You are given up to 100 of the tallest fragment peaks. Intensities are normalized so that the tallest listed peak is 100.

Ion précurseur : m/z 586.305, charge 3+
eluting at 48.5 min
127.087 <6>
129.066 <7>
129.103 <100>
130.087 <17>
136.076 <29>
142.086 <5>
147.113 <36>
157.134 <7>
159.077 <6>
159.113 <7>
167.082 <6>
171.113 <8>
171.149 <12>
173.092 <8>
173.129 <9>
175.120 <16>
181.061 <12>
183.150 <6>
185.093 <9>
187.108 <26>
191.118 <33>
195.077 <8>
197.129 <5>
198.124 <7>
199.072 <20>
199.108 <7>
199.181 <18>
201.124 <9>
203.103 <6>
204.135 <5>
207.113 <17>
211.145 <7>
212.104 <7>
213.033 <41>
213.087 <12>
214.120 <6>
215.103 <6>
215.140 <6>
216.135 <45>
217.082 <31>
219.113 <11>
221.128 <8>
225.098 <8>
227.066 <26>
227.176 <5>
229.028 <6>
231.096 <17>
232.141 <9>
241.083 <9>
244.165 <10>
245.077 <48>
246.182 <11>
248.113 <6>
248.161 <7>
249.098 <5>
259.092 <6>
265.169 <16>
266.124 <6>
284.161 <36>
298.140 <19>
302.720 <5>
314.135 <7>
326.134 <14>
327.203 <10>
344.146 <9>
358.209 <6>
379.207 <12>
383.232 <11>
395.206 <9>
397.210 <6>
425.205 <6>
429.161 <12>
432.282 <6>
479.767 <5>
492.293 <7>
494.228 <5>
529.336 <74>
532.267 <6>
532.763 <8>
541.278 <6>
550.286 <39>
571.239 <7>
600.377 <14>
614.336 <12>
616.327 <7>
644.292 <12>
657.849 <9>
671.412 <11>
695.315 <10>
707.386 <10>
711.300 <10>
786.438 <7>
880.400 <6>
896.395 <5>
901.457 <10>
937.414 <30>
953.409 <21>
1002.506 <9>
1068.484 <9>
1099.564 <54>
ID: EDVVSKPTDDAAPK[+58.0055]VK
ID confidence: moderate, 75%
Precursor neutral mass: 1755.893 Da
Annotated peaks:
y1-H2O+ 129.103
y1-NH3+ 130.087
y1+ 147.113
a2+ 217.082
b2-H2O+ 227.066
b2+ 245.077
y2+ 246.182
y4++ 265.169
internal PTD 314.135
b3-H2O+ 326.134
internal KPT 327.203
b3+ 344.146
internal PK[+58.0055]V 383.232
b4-H2O+ 425.205
internal PTDD 429.161
y3+ 432.282
y4+ 529.336
y10-H2O++ 541.278
y10++ 550.286
internal PTDDAA 571.239
y5+ 600.377
y11++ 614.336
y12++ 657.849
y6+ 671.412
y13++ 707.386
y7+ 786.438
y8+ 901.457
y9+ 1002.506
b10-H2O+ 1068.484
y10+ 1099.564

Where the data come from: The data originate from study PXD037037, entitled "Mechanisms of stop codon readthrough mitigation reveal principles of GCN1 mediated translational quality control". Species listed for the study: Caenorhabditis elegans and Homo sapiens. Digestion protease: trypsin. Mass spectrometer Q Exactive HF, fragmentation HCD.